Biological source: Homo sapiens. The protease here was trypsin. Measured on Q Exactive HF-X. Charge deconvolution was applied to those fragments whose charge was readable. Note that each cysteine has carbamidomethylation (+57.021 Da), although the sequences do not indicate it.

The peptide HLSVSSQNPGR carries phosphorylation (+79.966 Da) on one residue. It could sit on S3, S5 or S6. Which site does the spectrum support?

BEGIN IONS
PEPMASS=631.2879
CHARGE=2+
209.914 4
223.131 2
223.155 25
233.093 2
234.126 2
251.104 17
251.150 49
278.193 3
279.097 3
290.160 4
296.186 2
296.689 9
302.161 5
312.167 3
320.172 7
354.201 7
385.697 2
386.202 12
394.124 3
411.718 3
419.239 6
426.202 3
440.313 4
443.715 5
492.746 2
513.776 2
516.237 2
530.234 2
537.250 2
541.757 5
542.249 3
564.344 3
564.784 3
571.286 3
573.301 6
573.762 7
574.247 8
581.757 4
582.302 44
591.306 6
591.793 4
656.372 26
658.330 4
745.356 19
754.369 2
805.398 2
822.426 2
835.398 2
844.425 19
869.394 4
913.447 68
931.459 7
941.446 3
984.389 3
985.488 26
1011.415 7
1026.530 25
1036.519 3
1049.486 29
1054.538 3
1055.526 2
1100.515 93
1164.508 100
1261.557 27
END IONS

Agreement with y7 at 745.356 and y8 at 844.425 is found for S3 but not for S5. It is S3, and not S6, that fits y6 at 658.330, y7 at 745.356 and y8 at 844.425. S3 is the site: HLS[Phospho]VSSQNPGR.

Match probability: 0.99
Fragment assignments:
mz,ion
913.447,y9-H3PO4
251.150,b2
582.302,prec-H3PO4^2
1261.557,prec
1026.530,y10-H3PO4
223.155,a2
745.356,y7
844.425,y8
320.172,b3-H3PO4
1011.415,y9
419.239,b4-H3PO4
658.330,y6
312.167,y3-NH3
571.286,y5
426.202,y4-NH3
835.398,b8-H3PO4
513.776,y10-H3PO4^2